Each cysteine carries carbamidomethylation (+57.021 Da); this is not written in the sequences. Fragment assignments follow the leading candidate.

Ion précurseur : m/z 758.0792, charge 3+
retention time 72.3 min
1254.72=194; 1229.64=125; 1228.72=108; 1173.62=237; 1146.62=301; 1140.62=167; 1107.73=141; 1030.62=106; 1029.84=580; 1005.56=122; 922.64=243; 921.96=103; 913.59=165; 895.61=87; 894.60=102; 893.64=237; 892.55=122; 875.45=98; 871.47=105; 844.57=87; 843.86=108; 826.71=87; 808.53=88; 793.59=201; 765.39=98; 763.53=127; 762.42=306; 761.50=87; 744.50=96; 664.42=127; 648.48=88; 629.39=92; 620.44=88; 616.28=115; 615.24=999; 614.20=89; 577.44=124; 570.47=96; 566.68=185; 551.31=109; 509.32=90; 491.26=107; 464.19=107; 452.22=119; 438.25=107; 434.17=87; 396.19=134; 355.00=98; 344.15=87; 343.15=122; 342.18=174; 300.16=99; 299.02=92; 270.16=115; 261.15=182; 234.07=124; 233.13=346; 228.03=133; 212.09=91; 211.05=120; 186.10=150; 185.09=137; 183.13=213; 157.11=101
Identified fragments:
m/z 299.02: y3 +SGK[Label:13C(6)15N(2)]
m/z 396.19: y4 +P
m/z 1140.62: y10
m/z 228.03: b2 +LN
m/z 438.25: b4 +LP
m/z 551.31: b5 +I
m/z 566.68: b11^2+
m/z 1229.64: b12 +P
m/z 615.24: b12^2+
m/z 211.05: b2-NH3
Possible identities:
1. LNLPINIIGLAPLCENMPSGK[Label:13C(6)15N(2)]: 90%
Elemental formula: C94[13C]6H170N24[15N]2O29S2 | Mass error: -2.3 ppm | Bond coverage: 7 of 20 | Source protein: Cytosol aminopeptidase (LAP3, P28838) | Protein positions: 322-342 | Observed mass: 2271.216 Da

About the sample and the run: The specimen is from Homo sapiens. Sample details: strain: HEK293 Flp-In T-REx; material: whole cell lysate; medium: SILAC DMEM high glucose with 10% dialyzed FBS; time: 72 h after siRNA transfection; silac mix: TRABD siRNA versus non-targeting siRNA. For digestion, trypsin was used. Fragmentation by HCD; spectra measured on Orbitrap Ascend. Fragment tolerance: 0.5 m/z.